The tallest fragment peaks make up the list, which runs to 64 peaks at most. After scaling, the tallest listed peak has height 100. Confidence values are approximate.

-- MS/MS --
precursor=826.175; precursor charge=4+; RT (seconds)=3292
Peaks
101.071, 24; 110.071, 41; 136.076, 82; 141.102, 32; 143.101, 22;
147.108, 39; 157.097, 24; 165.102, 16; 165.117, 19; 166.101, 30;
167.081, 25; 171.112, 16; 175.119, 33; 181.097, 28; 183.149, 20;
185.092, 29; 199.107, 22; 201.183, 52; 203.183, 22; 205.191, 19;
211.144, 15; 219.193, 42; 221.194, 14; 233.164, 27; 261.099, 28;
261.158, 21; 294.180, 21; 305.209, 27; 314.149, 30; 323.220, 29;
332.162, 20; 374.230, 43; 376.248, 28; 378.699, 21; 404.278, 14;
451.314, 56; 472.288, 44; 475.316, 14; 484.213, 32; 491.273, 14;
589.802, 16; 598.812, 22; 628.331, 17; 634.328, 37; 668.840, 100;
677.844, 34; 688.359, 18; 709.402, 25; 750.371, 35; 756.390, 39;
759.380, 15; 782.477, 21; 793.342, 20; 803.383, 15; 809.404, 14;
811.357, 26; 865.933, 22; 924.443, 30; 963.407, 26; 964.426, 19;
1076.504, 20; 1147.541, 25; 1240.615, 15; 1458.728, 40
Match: (itraq8)-ADHQPLTEASYVNIPTIALC(cam)N(deam)TDSPLR, 0.60; alternatively (itraq8)-ADHQPLTEASYVNLPTIALC(cam)N(deam)TDSPLR, 0.30
The I/L forms fit the peaks equally well.
Precursor neutral mass: 3300.671 Da
Interpreted peaks under the best match: {"y1": 175.12, "y4": 472.29, "y6": 688.36, "y7": 803.38, "y8": 963.41, "y9": 1076.50, "y10": 1147.54, "y13": 1458.73, "b1": 376.25, "b2": 491.27, "b3": 628.33, "b4": 756.39, "b4(2+)": 378.70, "b8(2+)": 598.81, "b9(2+)": 634.33, "b10(2+)": 677.84, "b11(2+)": 759.38, "b13(2+)": 865.93, "b8-18(2+)": 589.80, "b10-18(2+)": 668.84, "b11-18(2+)": 750.37, "internal SP-28": 157.10, "internal SP-18": 167.08, "internal PT-28": 171.11, "internal PT-18": 181.10, "internal PL-28": 183.15, "internal SP": 185.09, "internal PT": 199.11, "internal PL": 211.14, "immonium Q": 101.07, "immonium H": 110.07, "immonium Y": 136.08, "intact tag": 305.21}

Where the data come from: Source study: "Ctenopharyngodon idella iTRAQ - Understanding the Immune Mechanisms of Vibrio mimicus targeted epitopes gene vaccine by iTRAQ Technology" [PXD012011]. Organism(s): Ctenopharyngodon idella. The digesting enzyme was trypsin. For these measurements the instrument was Q Exactive.